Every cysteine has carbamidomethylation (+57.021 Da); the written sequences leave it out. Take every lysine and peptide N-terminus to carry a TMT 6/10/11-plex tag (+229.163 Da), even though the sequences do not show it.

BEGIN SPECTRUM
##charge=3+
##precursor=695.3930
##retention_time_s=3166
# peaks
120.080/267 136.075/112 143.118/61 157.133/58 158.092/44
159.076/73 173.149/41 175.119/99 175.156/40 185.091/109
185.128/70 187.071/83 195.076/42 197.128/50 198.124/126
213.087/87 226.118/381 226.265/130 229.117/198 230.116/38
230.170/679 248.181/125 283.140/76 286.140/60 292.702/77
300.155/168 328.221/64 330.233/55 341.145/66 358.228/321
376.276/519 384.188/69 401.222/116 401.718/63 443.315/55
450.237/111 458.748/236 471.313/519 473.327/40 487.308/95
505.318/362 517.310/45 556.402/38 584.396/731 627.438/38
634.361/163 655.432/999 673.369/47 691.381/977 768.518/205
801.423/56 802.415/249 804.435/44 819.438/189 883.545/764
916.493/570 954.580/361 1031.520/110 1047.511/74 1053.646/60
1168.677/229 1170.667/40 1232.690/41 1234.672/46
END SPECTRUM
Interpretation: QLLALDAVDPQGEEK
Est. probability: 99%
Mods: only the fixed ones
Formula: C86[13C]8H156N20[15N]2O30
Cleavages seen: 14 of 14
Protein match: BAG family molecular chaperone regulator 5 (BAG5, Q9UL15)
Residues: 405-419
Protein's organism: Homo sapiens
Measured neutral mass: 2083.157 Da
Order not fixed by the main ion series: none
Ion assignments:
* 376.276 = y1 +K
* 505.318 = y2 +E
* 634.361 = y3 +E
* 691.381 = y4 +G
* 819.438 = y5 +Q
* 916.493 = y6 +P
* 458.748 = y6++
* 1031.520 = y7 +D
* 358.228 = b1 +Q
* 471.313 = b2 +L
* 584.396 = b3 +L
* 655.432 = b4 +A
* 768.518 = b5 +L
* 883.545 = b6 +D
* 954.580 = b7 +A
* 1053.646 = b8 +V
* 1168.677 = b9 +D
* 487.308 = y2-H2O
* 673.369 = y4-H2O
* 801.423 = y5-H2O
* 802.415 = y5-NH3
* 401.222 = y5-H2O++
* 450.237 = y6-NH3++
* 330.233 = a1
* 443.315 = a2
* 556.402 = a3
* 627.438 = a4
* 157.133 = int LA-CO
* 159.076 = int DA-CO
* 185.091 = int DP-CO
* 185.128 = int LA
* 187.071 = int DA
* 198.124 = int PQ-CO
* 213.087 = int DP
* 226.118 = int PQ
* 229.117 = int LD
* 283.140 = int PQG
* 286.140 = int DAV
* 300.155 = int ALD
* 341.145 = int DPQ
* 230.170 = cleaved tag

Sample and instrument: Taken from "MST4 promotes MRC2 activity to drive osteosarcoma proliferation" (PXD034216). Species sampled: Homo sapiens. The sample: strain: SaOS-2; material: osteosarcoma cells; tmt mix: MST4 overexpression and empty vector control, three replicates each. Protein cleavage by trypsin. Spectra from Orbitrap Fusion, fragmentation method HCD.